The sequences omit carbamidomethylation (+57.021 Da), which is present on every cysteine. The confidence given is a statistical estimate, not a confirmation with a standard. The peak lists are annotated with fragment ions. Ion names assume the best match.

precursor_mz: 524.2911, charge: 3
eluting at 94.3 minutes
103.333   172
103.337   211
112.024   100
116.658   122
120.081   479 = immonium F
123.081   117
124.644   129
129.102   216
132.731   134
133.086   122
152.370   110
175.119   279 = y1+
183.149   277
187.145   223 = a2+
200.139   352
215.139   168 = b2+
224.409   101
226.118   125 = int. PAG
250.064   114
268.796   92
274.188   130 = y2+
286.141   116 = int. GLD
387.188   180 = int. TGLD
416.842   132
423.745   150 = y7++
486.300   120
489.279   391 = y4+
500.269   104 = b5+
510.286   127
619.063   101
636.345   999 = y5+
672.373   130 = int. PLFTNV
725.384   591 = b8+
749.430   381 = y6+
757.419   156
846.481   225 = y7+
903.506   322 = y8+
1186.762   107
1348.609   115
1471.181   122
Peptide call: ITGLDPAGPLFTNVR (98%)
Modifications: none | Cleavages seen: 9 of 14 | Protein's organism: Stylophora pistillata | Measured neutral mass: 1569.851 Da | Stretches of unproven order: I1-T2, G3-D5, P6-A7, T12-N13

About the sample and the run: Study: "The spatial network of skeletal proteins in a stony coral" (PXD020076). Organism of origin: Stylophora pistillata. Experimental condition: material: skeleton (cleaned skeletal powder); treatment: BS3 cross-linking; extract: EDTA-soluble skeletal organic matrix. Protein cleavage by trypsin. Recorded on Q Exactive HF.